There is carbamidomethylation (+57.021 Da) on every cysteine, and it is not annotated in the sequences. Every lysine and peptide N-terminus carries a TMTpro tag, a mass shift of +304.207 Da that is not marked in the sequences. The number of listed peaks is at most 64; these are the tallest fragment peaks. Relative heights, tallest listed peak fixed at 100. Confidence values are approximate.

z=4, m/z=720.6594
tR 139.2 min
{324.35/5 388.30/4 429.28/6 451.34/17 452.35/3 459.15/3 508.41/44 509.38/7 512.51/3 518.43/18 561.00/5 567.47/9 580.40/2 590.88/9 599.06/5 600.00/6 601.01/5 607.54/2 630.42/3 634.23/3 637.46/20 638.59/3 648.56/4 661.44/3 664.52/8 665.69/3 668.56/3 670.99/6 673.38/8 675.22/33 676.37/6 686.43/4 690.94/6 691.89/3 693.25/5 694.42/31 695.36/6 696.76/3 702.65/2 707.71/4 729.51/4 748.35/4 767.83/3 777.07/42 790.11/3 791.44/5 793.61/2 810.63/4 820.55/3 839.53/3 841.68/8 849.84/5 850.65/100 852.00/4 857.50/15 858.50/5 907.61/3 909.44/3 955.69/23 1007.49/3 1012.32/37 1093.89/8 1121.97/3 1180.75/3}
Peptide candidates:
#1 TIEDEDLKFPLIYGEGK	99%
Precursor mass error: -2.2 ppm
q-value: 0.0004
Taxon: Homo sapiens
Observed mass: 2878.608 Da
Stretches of unproven order: T1-E3, D4-D6, L7-K8, P10-L11
What each peak is: 850.65 b9++, 508.41 y2, 777.07 b8++, 1012.32 b12++, 694.42 y4, 955.69 b11++, 637.46 y3, 451.34 y1, 857.50 y5, 590.88 y8++, 1093.89 b13++, 841.68 b9-H2O++, 664.52 y9++, 509.38 y2 isotope, 429.28 y5++, 695.36 y4 isotope, 858.50 y5 isotope, 648.56 b3, 452.35 y1 isotope, 638.59 y3 isotope, 630.42 b3-H2O, 1007.49 b6, 1180.75 y8, 839.53 y5-H2O

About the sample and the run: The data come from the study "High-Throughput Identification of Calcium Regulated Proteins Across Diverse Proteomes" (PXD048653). The sample was taken from Homo sapiens. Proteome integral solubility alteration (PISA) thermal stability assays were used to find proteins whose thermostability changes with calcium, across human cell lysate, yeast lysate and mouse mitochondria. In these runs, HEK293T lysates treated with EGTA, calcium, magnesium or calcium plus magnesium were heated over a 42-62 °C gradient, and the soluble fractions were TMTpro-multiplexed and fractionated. The sample: strain: HEK293T; material: cell lysate, soluble fraction after heating; treatment: thermal gradient 42-62 °C (PISA); fraction: 3. enzyme=trypsin. Acquisition: CID on Orbitrap Eclipse. Fragment masses are of low resolution, good to about 0.5 m/z.